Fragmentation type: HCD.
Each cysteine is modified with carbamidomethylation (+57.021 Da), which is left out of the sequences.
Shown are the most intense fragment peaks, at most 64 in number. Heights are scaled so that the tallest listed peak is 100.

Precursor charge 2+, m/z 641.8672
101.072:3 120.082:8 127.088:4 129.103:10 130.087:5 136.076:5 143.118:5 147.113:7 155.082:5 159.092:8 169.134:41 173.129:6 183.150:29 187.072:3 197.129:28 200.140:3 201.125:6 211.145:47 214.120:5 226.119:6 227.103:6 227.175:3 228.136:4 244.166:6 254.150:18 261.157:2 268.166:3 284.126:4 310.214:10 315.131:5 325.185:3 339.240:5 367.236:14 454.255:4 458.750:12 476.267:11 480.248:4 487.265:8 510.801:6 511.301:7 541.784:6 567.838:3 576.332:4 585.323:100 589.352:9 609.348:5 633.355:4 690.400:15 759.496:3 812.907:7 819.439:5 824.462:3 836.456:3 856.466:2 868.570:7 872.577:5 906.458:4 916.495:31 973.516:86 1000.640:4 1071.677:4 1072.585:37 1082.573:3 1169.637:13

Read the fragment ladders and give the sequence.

Precursor: m/z 641.8672; charge: 2+; neutral mass: 1281.720 Da.

From the C-terminus, the y series, with water plus one proton (19.018) as its origin:
y 476.267: +457.249 = a gap that this step does not resolve
y 589.352: +113.085 = L/I
y 690.400: +101.048 = T
y 819.439: +129.039 = E
y 916.495: +97.056 = P
y 973.516: +57.021 = G
y 1072.585: +99.069 = V
y 1169.637: +97.052 = P
What is left from the last y ion to MH+: 113.09 = L/I

With a proton (1.007) as the starting point, the b ladder from the N-terminus reads:
b2 211.145: +210.138 = a mass that would fit L/I + P
b3 310.214: +99.069 = V
b4 367.236: +57.022 = G

That gives LPVGPETL[gap 457.249]; these steps do not settle the rest. I and L are not distinguished.

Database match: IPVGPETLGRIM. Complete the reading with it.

GRIM accounts for the 457.249 gap (calc. 457.247).
The peptide's calculated mass is 1281.711 Da.

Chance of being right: 99%
Identified fragments: 127.088 (int. GP-28) | 155.082 (int. GP) | 169.134 (int. PV-28) | 183.150 (a2) | 197.129 (int. PV) | 211.145 (b2) | 227.103 (int. PE) | 254.150 (int. PVG) | 284.126 (int. GPE) | 310.214 (b3) | 339.240 (a4) | 367.236 (b4) | 458.750 (y8^2) | 476.267 (y4) | 480.248 (int. PVGPE) | 487.265 (y9^2) | 510.801 (b10^2) | 511.301 (b10^2+i) | 585.323 (y11^2) | 589.352 (y5) | 633.355 (precursor-17^2) | 690.400 (y6) | 819.439 (y7) | 916.495 (y8) | 973.516 (y9) | 1072.585 (y10) | 1169.637 (y11)